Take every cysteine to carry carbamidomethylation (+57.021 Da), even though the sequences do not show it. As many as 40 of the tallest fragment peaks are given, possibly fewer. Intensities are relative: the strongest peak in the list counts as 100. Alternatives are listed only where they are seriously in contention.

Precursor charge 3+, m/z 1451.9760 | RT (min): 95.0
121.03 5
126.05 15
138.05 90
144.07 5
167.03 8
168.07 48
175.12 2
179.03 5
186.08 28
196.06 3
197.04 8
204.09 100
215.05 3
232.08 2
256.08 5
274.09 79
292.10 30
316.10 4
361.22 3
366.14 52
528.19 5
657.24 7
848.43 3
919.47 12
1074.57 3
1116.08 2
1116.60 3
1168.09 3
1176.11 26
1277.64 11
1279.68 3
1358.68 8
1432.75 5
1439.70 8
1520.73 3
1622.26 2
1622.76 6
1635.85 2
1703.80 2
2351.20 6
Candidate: KTLSWTMAPSALGVMN[Glycan:HexNAc4Hex5NeuAc2]VSVR as its M+1 isotope (confidence 0.90)
Elemental formula: C178H294N32O88S2 | Calculated mass: 4351.8956 Da | Matched intensity: 86% | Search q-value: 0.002 | Measured neutral mass: 4352.906 Da (M+1 peak)
Matched peaks:
138.05 ox HexNAc fragment
144.07 ox HexNAc fragment
168.07 ox HexNAc-2H2O
175.12 y1
186.08 ox HexNAc-H2O
204.09 ox HexNAc
274.09 ox NeuAc-H2O
292.10 ox NeuAc
361.22 y3
366.14 ox HexHexNAc
528.19 ox Hex2HexNAc
657.24 ox HexHexNAcNeuAc
848.43 b7
919.47 b8
1074.57 Y0(2+)
1176.11 Y1(2+)
1277.64 Y2(2+)
1358.68 Y3(2+)
1439.70 Y4(2+)
1520.73 Y5(2+)
2351.20 Y1

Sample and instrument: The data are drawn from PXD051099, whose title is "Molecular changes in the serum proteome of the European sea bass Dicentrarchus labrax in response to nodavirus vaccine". Derived from Dicentrarchus labrax. Protease for the digest: trypsin. Spectrometer: Orbitrap Exploris 480.